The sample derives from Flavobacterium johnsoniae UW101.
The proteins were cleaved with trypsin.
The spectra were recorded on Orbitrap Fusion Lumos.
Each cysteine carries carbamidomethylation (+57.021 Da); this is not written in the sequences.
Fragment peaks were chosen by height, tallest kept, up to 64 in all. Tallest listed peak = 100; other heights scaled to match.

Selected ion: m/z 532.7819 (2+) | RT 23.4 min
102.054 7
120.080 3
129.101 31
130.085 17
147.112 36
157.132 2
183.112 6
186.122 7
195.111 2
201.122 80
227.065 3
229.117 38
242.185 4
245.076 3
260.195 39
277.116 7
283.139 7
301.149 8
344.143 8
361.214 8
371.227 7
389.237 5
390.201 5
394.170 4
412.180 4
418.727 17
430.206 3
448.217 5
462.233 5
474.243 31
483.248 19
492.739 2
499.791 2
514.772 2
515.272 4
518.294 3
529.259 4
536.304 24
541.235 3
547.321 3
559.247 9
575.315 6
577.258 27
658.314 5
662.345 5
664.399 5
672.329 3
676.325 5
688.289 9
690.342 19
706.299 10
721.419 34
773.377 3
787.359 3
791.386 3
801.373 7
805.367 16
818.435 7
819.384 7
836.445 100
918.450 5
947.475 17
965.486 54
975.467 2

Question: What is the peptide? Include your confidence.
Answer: VEN[Deamidated]GKFEIK
How sure: confident

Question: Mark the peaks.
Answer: immonium E at 102.054, immonium F at 120.080, y1-18 at 129.101, y1-17 at 130.085, y1 at 147.112, int(GK) at 186.122, a2 at 201.122, int(EN[Deamidated]-18) at 227.065, b2 at 229.117, y2-18 at 242.185, int(EN[Deamidated]) at 245.076, y2 at 260.195, int(FE) at 277.116, int(N[Deamidated]GK) at 301.149, b3 at 344.143, y6^2+ at 361.214, y3-18 at 371.227, y3 at 389.237, int(FEI) at 390.201, y7^2+ at 418.727, int(N[Deamidated]GKF) at 448.217, int(GKFE) at 462.233, y8-18^2+ at 474.243, y8^2+ at 483.248, y4-18 at 518.294, b5 at 529.259, y4 at 536.304, b6-18 at 658.314, y5 at 664.399, b6 at 676.325, y6 at 721.419, b7-18 at 787.359, b7 at 805.367, y7-18 at 818.435, y7 at 836.445, b8 at 918.450, y8-18 at 947.475, y8 at 965.486

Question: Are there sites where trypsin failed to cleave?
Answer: Yes; the enzyme missed 1, after K5.

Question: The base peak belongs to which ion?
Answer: m/z 836.445 is due to y7, that is, the last 7 residues (NGKFEIK), charge 1+.